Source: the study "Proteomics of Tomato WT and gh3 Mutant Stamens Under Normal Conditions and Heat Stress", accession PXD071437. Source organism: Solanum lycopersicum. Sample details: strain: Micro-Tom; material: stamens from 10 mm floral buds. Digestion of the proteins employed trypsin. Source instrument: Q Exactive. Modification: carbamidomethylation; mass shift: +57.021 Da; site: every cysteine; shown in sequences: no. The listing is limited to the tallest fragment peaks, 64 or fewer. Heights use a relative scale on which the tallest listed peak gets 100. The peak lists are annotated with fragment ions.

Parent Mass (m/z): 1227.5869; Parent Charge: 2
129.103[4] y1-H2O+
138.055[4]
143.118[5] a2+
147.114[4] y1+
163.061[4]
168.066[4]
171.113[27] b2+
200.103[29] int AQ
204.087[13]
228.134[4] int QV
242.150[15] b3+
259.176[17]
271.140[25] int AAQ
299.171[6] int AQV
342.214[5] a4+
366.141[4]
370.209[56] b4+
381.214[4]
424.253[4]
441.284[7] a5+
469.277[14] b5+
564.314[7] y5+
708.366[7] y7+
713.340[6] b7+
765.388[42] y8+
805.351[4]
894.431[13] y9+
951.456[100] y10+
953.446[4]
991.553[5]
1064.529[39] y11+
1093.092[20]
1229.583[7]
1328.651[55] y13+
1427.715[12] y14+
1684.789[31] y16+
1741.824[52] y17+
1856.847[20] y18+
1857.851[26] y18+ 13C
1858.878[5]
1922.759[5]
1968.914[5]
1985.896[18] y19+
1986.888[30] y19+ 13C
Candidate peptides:
  VAAQVEDGPCVTYIGEGGSGNFVK	firm
Mods: only the fixed ones
Elemental formula: C106H164N28O37S
Monoisotopic mass: 2453.1533 Da
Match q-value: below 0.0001
From protein: 6-phosphogluconate dehydrogenase, decarboxylating (LOC101263001, A0A3Q7JBP6)
Residues: 169-192
Species: Solanum lycopersicum
Measured neutral mass: 2453.159 Da